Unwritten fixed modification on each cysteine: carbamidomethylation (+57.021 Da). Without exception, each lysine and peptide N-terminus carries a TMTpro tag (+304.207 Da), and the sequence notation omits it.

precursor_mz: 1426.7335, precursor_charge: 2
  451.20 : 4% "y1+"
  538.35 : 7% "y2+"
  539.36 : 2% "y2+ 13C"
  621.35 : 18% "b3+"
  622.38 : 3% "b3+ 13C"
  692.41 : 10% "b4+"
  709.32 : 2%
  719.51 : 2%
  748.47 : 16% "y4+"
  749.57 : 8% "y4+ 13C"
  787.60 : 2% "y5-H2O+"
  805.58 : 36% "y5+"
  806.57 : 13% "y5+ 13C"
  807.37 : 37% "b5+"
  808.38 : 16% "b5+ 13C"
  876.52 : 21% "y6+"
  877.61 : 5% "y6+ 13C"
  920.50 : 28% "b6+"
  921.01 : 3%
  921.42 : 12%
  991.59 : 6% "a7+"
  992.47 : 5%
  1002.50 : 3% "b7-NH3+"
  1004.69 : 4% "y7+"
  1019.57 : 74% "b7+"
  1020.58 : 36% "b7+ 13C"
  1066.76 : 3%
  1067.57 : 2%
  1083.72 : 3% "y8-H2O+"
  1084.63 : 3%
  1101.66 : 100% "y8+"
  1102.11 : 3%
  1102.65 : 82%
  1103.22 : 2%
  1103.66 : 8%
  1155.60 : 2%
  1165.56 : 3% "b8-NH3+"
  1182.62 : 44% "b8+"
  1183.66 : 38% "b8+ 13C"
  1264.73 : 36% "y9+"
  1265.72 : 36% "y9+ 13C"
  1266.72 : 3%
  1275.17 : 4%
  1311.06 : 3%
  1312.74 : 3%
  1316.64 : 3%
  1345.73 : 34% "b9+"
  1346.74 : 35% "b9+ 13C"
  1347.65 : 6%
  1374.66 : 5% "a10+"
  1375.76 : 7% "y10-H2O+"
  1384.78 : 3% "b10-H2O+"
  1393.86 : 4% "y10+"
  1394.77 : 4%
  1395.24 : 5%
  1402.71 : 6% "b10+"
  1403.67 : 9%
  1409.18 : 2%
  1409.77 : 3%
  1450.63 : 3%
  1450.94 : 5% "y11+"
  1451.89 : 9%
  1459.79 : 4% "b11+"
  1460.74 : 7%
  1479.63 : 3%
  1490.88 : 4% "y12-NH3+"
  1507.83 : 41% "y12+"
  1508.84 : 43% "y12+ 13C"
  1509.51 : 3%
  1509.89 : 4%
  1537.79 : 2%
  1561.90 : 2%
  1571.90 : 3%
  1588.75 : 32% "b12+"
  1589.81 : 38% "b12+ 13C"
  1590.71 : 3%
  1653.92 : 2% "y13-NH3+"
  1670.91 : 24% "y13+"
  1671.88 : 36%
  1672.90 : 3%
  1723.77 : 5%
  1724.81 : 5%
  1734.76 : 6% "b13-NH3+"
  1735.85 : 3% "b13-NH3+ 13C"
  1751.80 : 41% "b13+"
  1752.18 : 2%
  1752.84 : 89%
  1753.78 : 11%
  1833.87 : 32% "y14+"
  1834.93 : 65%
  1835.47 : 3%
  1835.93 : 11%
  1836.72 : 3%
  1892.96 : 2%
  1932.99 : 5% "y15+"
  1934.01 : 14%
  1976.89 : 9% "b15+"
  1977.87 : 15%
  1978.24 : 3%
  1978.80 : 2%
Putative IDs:
1) NSDADLVYYGGEYPQAGPLSK, probability 99%
Modified residues: only the fixed ones
Chemical formula: C116[13C]14H196N26[15N]4O41
Share of listed intensity explained: 67%
Backbone bonds with an ion: 17 of 20
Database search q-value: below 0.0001
Neutral mass: 2851.452 Da
Order taken from the database: N1-D3, P18-L19

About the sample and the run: Organism of origin: Streptomyces formicae. Recorded for this sample: material: whole-cell biomass; medium: SFM agar; time: 5 days growth. Proteins were subjected to digestion with trypsin. Spectra were acquired by CID fragmentation; the instrument was Orbitrap Eclipse. Fragment tolerance: 0.5 m/z.